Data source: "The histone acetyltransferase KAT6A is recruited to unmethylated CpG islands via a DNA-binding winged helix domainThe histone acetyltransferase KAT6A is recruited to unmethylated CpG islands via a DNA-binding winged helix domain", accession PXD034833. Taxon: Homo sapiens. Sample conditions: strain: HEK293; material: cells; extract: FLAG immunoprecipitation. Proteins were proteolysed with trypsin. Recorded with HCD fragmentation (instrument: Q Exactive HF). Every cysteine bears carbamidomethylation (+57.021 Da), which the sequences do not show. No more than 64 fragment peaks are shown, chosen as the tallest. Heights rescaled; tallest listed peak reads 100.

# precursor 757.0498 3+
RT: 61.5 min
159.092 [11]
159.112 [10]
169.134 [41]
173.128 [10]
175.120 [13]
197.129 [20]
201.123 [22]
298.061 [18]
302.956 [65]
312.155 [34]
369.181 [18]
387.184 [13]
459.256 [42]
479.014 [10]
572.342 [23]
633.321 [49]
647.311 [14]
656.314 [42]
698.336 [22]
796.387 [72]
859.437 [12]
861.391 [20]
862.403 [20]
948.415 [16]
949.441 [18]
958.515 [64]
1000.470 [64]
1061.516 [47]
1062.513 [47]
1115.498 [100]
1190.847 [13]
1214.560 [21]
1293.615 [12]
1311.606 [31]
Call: ASEVLKSSGVPVDGFYTEEVR
Estimated confidence: very likely, 90%
Error: +0.1 ppm
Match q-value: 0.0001
Source protein: Cancer-related nucleoside-triphosphatase (NTPCR, Q9BSD7)
Residues: 22-42
Marked peaks: 169.134 is int. VP-CO, 175.120 is y1, 197.129 is int. VP, 312.155 is int. PVD, 369.181 is b4-H2O, 387.184 is b4, 633.321 is y5, 647.311 is y11-H2O++, 656.314 is y11++, 796.387 is y6, 859.437 is b9, 958.515 is b10, 1000.470 is y8, 1115.498 is y9, 1214.560 is y10, 1293.615 is y11-H2O, 1311.606 is y11